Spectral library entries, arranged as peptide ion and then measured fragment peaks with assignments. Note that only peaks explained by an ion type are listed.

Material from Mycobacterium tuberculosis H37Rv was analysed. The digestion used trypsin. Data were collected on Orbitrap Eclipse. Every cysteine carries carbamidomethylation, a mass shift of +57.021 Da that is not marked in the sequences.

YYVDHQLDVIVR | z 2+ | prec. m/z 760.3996
```
110.071 ... 20 immonium H
136.076 ... 99 immonium Y
175.119 ... 50 y1
253.093 ... 16 int. DH
274.187 ... 17 y2
299.139 ... 100 a2
327.134 ... 49 b2
486.342 ... 61 y4
490.289 ... 47 y8 2+
539.290 ... 14 y9-NH3 2+
547.800 ... 29 y9 2+
597.337 ... 51 y10 2+
678.865 ... 26 y11 2+
714.454 ... 56 y6
825.490 ... 21 y7-NH3
842.512 ... 99 y7
979.568 ... 74 y8
1034.456 ... 19 b8
1094.597 ... 76 y9
1193.664 ... 59 y10
```
Confidence: 99%

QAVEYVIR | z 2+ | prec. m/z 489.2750
```
172.108 ... 19 a2
175.119 ... 100 y1
182.093 ... 33 b2-H2O
200.104 ... 18 b2
271.179 ... 18 a3
288.204 ... 19 y2
387.274 ... 27 y3
480.270 ... 76 precursor-H2O 2+
550.337 ... 86 y4
661.370 ... 23 y5-H2O
679.379 ... 93 y5
849.486 ... 25 y7
```
Confidence: 99%

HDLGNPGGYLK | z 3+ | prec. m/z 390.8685
```
110.071 ... 89 immonium H
127.050 ... 49 b2 2+
129.102 ... 44 y1-H2O
130.086 ... 36 y1-NH3
136.076 ... 51 immonium Y
147.113 ... 42 y1
212.103 ... 29 b4 2+
253.094 ... 100 b2
317.683 ... 37 y6 2+
348.168 ... 57 b3-H2O
366.177 ... 27 b3
423.202 ... 44 b4
537.237 ... 28 b5
537.305 ... 51 y5
634.356 ... 30 y6
```
Confidence: 99%

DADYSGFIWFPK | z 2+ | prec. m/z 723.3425
```
120.081 ... 14 immonium F
129.102 ... 11 y1-H2O
136.075 ... 58 immonium Y
147.113 ... 16 y1
159.076 ... 79 a2
159.091 ... 8 immonium W
187.071 ... 55 b2
226.155 ... 13 y2-H2O
244.166 ... 100 y2
251.103 ... 49 int. YS
279.098 ... 6 int. DY
284.087 ... 8 b3-H2O
292.129 ... 11 int. SGF
300.171 ... 5 int. IW
302.099 ... 99 b3
318.181 ... 11 int. GFI
366.131 ... 7 int. DYS
391.235 ... 56 y3
405.215 ... 14 int. SGFI
437.168 ... 9 a4
465.163 ... 7 b4
552.193 ... 7 b5
577.316 ... 35 y4
690.399 ... 16 y5
756.291 ... 8 b7
837.467 ... 13 y6
894.489 ... 56 y7
981.521 ... 100 y8
1144.585 ... 32 y9
1259.615 ... 20 y10
```
Confidence: 99%

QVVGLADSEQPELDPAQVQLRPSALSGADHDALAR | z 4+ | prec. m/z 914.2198
```
175.118 ... 3 y1
199.107 ... 6 int. PE-CO
200.138 ... 12 a2
217.081 ... 3 int. SE
227.102 ... 16 int. PE
228.133 ... 11 b2
297.155 ... 4 int. PAQ
309.191 ... 3 b3-H2O
310.176 ... 3 b3-NH3
327.202 ... 6 b3
340.186 ... 5 int. PEL
345.140 ... 4 int. SEQ
367.198 ... 12 b4-NH3
384.224 ... 3 b4
430.278 ... 11 y4
455.214 ... 24 int. PELD
460.168 ... 3 int. DSEQ
480.283 ... 11 b5-NH3
497.308 ... 5 b5
551.321 ... 5 b6-NH3
568.347 ... 4 b6
665.363 ... 5 b7-H2O
682.364 ... 19 y6
725.057 ... 19 y21 3+
752.392 ... 3 b8-H2O
763.393 ... 3 y22 3+
763.734 ... 4 y22 3+ isotope
768.902 ... 3 y15 2+
769.401 ... 4 y15 2+ isotope
770.402 ... 4 b8
797.396 ... 3 y7
825.438 ... 4 y16 2+
876.459 ... 29 y25 3+
881.443 ... 7 b9-H2O
889.470 ... 9 y17 2+
899.453 ... 4 b9
925.449 ... 3 y9
939.005 ... 11 y18 2+
1003.035 ... 7 y19 2+
1009.500 ... 7 b10-H2O
1012.479 ... 4 y10
1027.509 ... 9 b10
1038.552 ... 6 y20 2+
1078.068 ... 3 y21-H2O 2+
1078.570 ... 6 y21-NH3 2+
1087.081 ... 100 y21 2+
1144.596 ... 26 y22 2+
1201.136 ... 15 y23 2+
1265.654 ... 5 y24 2+
1305.681 ... 4 y25-NH3 2+
1314.186 ... 32 y25 2+
```
Confidence: 99%